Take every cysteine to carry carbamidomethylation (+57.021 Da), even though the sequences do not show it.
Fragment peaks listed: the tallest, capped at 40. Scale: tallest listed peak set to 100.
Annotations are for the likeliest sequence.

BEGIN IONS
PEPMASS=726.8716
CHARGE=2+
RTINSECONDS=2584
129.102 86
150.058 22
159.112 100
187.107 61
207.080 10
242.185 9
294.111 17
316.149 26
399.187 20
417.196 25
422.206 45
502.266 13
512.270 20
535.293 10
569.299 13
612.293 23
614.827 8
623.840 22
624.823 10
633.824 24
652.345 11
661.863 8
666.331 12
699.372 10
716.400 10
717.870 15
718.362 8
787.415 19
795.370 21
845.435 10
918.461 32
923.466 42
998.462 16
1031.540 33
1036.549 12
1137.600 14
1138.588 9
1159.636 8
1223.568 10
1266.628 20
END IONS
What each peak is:
a2	159.112
b2	187.107
y4	422.206
y8	923.466
b9	1031.540
b8	918.461
b3	316.149
b4	417.196
y11(2+)	633.824
b11(2+)	623.840
y1	150.058
y7	795.370
b4-H2O	399.187
y11	1266.628
b5-H2O	512.270
b7	787.415
y3	294.111
precursor-H2O(2+)	717.870
y10	1137.600
internal LKEM	502.266
y10(2+)	569.299
y9	1036.549
y6	666.331
b12(2+)	652.345
y5	535.293
y2	207.080
y11-H2O(2+)	624.823
internal LK	242.185
b11-H2O(2+)	614.827
b10	1159.636
precursor-NH3(2+)	718.362
Suggested sequence: SVETLKEMIKSGM, 0.99
Molecular formula: C61H109N15O21S2
Precursor mass error: -5.3 ppm
Backbone bonds with an ion: 11 of 12
From protein: Pyruvate kinase PKM (PKM, P14618)
Position in protein: 57-69

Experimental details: Biological source: Homo sapiens. MS2 fragmentation method: HCD.